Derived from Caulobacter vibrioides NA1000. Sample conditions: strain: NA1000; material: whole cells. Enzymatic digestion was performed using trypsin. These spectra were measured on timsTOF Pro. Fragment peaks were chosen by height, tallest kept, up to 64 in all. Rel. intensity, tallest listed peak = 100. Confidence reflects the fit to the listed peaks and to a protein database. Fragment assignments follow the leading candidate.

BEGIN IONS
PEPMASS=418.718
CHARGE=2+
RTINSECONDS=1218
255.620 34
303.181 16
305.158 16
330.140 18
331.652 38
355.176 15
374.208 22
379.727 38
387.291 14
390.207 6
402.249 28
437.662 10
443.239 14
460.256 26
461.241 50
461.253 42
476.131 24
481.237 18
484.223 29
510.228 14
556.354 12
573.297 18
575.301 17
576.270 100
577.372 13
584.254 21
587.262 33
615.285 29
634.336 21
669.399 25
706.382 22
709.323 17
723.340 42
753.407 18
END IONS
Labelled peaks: {"576.270": "y6", "461.241": "y5", "723.340": "y7", "303.181": "y3", "443.239": "y5-18", "390.207": "y4"}
First choice: IFDASGAR
ID confidence: 0.99
Chemical formula: C36H57N11O12 | Matched intensity: 27% | Protein match: Glutamine--fructose-6-phosphate aminotransferase [isomerizing] (glmS, Q9ABV2) | Measured neutral mass: 835.421 Da | Order not shown by the fragments: G6-R8